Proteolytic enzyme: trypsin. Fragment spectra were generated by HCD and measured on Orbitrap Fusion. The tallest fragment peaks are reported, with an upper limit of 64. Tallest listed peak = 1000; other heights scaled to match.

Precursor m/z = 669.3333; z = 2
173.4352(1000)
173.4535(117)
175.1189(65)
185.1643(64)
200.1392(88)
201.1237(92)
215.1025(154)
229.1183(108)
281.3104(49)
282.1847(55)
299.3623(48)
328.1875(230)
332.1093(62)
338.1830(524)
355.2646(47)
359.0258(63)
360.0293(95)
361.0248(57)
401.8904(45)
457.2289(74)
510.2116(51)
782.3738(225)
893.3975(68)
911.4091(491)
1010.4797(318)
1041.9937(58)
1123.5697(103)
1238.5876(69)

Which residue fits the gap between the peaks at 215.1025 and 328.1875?
The peaks are 113.0850 apart, matching leucine or isoleucine (L/I) with residue mass 113.0841.

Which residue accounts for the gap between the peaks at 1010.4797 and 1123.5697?
Delta = 113.0900; match: leucine or isoleucine (L/I) (residue mass 113.0841).

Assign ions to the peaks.
175.1189 y1, 201.1237 int LS, 215.1025 b2, 229.1183 int DI, 328.1875 b3, 332.1093 int SED, 338.1830 y2, 457.2289 int DIVE, 782.3738 y6, 893.3975 y7-H2O, 911.4091 y7, 1010.4797 y8, 1123.5697 y9, 1238.5876 y10

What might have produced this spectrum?
1) VDIVELSEDYR | confident

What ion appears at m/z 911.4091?
That's y7 at m/z 911.4091, in other words the last 7 residues (ELSEDYR), charge 1+.